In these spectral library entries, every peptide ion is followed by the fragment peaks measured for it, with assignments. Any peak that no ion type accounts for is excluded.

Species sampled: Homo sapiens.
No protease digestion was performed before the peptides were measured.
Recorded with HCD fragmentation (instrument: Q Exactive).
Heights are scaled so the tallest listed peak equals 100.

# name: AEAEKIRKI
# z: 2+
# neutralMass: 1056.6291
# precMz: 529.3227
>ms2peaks
(84.045,14) immonium E-H2O
(84.081,31) immonium K-NH3
(86.097,54) immonium L/I
(102.055,22) immonium E
(173.092,66) a2
(201.087,91) b2
(272.124,25) b3
(393.763,12) y6^2
(416.300,19) y3
(420.270,16) y7-H2O^2
(420.771,22) y7-NH3^2
(429.282,100) y7^2
(463.776,37) b8^2
(484.801,11) y8-H2O^2
(493.807,28) y8^2
(657.476,40) y5
(786.521,31) y6
(857.560,49) y7
Conf.: 99%

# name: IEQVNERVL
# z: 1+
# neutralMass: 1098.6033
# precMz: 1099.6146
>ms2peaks
(86.097,33) immonium L/I
(101.072,8) immonium Q
(371.194,8) b3
(387.271,37) y3
(516.314,7) y4
(857.485,100) y7
(869.446,28) b7
(940.520,9) a8
(968.509,33) b8
(986.530,39) y8
(1082.589,33) p-NH3
Conf.: 99%

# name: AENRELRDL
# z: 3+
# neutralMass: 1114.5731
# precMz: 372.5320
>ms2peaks
(84.045,17) immonium E-H2O
(86.097,100) immonium L/I
(102.055,22) immonium E
(132.102,17) y1
(173.092,25) a2
(201.087,9) b2
(449.741,5) y7-NH3^2
(458.254,47) y7^2
(513.770,14) y8-H2O^2
(516.312,5) y4
(522.777,46) y8^2
Conf.: 99%